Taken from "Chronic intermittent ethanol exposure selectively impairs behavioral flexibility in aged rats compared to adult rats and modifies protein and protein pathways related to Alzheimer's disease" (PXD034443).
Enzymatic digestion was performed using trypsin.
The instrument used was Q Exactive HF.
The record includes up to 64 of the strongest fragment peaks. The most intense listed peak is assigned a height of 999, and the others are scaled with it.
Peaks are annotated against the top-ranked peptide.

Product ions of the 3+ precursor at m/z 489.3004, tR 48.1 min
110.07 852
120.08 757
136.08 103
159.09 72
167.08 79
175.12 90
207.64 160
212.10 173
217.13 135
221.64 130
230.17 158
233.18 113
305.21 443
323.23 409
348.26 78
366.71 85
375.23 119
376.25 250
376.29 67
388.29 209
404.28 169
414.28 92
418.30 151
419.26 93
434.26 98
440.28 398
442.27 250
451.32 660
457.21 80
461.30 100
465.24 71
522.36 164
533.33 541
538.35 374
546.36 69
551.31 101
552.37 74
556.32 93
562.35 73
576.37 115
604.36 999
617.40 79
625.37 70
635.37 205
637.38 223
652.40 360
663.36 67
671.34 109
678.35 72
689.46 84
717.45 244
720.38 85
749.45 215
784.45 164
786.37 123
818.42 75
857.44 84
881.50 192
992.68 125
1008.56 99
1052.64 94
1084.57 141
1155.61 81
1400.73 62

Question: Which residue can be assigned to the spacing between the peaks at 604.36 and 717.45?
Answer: The gap amounts to 113.09; the matching residue is leucine or isoleucine (L/I) at residue mass 113.08.

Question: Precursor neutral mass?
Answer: 1464.879 Da. Working: subtract the proton mass 1.00728 from the m/z, then multiply by 3.

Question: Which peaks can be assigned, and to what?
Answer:
451.32: y1
538.35: y2
652.40: y3
749.45: y4
375.23: y4 2+
404.28: b1
533.33: b2
604.36: b3
717.45: b4
635.37: y3-NH3
366.71: y4-NH3 2+
376.29: a1
576.37: a3
689.46: a4
305.21: intact tag

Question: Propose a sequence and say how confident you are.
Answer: [+304.2071]-VEAIPNSK[+304.2071] (99%)